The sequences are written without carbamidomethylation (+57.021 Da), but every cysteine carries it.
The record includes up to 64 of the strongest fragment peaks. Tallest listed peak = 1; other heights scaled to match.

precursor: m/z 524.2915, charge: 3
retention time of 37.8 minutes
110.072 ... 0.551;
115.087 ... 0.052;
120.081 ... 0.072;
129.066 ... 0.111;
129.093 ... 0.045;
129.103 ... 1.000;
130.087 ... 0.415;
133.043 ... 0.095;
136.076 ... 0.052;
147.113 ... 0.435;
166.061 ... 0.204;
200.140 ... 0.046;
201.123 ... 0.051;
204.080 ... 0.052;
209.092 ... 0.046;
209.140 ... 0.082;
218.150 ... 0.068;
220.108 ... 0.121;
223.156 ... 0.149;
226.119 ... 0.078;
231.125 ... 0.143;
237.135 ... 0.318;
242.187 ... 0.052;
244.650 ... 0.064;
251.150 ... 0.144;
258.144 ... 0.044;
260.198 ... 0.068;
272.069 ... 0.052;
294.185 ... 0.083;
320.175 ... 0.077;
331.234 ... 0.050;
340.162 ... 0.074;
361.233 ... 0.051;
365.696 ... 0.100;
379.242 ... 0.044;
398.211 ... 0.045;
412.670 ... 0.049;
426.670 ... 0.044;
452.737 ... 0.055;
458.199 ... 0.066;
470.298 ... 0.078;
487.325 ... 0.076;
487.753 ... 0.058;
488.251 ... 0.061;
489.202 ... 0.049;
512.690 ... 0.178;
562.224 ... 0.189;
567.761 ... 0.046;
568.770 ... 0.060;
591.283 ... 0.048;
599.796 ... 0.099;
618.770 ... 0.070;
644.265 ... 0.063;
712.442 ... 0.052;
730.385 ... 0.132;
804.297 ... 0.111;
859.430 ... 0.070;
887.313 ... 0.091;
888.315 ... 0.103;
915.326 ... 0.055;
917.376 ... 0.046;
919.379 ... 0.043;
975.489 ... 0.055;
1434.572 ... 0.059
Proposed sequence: LKHLVDEPQNLIK with an aluminium ion in place of three protons (+23.958 Da) (unlocalised) (good, 90%)
Protein's organism: Bos taurus; Observed mass: 1569.853 Da
Peaks accounted for: imm. H at 110.072, y1-H2O at 129.103, y1-NH3 at 130.087, y1 at 147.113, b2 at 242.187, y2 at 260.198, int PQN at 340.162, b3-H2O at 361.233, b6(2+) at 365.696, b3 at 379.242, y10(3+) at 398.211, y4-NH3 at 470.298, y4 at 487.325, int HLVD(al) at 489.202, b10-NH3(2+) at 591.283, b10(2+) at 599.796, y6 at 712.442, b6 at 730.385, b7 at 859.430

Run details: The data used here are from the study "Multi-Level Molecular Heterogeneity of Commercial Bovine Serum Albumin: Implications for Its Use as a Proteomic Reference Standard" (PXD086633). organism=Bos taurus. The peptides come from proteins digested with trypsin. Setup: Q Exactive, HCD.